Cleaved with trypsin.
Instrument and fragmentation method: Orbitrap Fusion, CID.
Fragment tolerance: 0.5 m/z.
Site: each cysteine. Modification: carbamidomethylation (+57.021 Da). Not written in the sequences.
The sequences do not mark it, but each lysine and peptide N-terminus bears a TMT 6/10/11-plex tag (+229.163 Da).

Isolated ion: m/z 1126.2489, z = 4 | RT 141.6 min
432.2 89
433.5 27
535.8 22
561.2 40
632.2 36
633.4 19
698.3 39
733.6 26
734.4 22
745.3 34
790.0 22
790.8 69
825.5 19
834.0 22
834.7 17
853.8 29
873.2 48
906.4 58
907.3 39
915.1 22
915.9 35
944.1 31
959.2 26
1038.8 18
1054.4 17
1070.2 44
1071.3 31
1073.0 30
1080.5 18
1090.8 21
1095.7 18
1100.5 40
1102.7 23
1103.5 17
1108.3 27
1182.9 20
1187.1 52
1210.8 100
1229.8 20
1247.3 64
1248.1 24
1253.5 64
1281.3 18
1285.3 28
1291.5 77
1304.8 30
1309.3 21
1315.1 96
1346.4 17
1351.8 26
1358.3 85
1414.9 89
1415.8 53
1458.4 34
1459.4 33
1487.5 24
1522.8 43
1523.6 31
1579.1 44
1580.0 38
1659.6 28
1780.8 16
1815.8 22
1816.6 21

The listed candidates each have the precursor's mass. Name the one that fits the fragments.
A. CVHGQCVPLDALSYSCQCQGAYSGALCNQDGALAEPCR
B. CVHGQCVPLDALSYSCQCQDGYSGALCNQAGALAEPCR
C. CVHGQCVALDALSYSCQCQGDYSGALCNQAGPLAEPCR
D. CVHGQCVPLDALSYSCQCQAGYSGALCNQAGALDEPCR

CVHGQCVPLDALSYSCQCQDGYSGALCNQAGALAEPCR, choice B. For the b and y ions, the match counts are 18 for A, 26 for B, 6 for C and 15 for D.

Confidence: confident
Marked peaks:
432.2  y3+
535.8  b7++
561.2  y4+
632.2  y5+
698.3  b10++
745.3  y6+
790.8  b12++
834.0  b13++
873.2  y8+
915.9  b14++
944.1  y9+
959.2  b15++
1038.8  b16++
1054.4  y10-H2O+
1182.9  b18++
1247.3  b19++
1304.8  b20++
1346.4  y12+
1414.9  b22++
1458.4  b23++
1579.1  b26++
1659.6  y30-NH3++ or y30-H2O++